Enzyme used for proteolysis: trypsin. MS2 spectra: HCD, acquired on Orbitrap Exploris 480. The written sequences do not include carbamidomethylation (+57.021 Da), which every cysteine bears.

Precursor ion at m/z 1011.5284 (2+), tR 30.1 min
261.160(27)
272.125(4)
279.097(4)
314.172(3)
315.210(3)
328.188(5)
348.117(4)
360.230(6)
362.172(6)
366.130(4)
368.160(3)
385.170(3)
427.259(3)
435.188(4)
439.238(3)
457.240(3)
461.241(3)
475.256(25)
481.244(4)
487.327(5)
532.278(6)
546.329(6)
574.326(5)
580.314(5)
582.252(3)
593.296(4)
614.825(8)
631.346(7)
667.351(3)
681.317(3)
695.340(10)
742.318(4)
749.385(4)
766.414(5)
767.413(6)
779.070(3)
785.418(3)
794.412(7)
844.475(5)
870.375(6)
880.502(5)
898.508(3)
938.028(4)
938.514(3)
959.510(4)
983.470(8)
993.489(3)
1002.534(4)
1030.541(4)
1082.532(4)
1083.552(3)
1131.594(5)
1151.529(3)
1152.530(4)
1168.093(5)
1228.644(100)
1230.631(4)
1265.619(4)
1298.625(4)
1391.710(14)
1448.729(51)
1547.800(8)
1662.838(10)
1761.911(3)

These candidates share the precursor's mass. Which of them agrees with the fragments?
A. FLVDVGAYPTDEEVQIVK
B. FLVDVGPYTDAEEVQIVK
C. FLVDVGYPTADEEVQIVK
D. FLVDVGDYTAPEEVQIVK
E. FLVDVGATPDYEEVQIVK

Answer: C
Series b and y, matched ions: 13 for A, 14 for B, 18 for C, 12 for D and 12 for E.

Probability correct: 0.99
Annotation:
  261.16 b2
  272.13 int DVG
  314.17 int VDV
  328.19 int LVD
  360.23 b3
  362.17 int YPT
  385.17 int PTAD
  427.26 int LVDV
  435.19 int DVGY
  457.24 b4-H2O
  475.26 b4
  487.33 y4
  546.33 a5
  574.33 b5
  614.83 y11++
  631.35 b6
  766.41 a7
  794.41 b7
  844.48 y7
  959.51 y8
  1002.53 prec-H2O++
  1030.54 y9
  1131.59 y10
  1228.64 y11
  1391.71 y12
  1448.73 y13
  1547.80 y14
  1662.84 y15
  1761.91 y16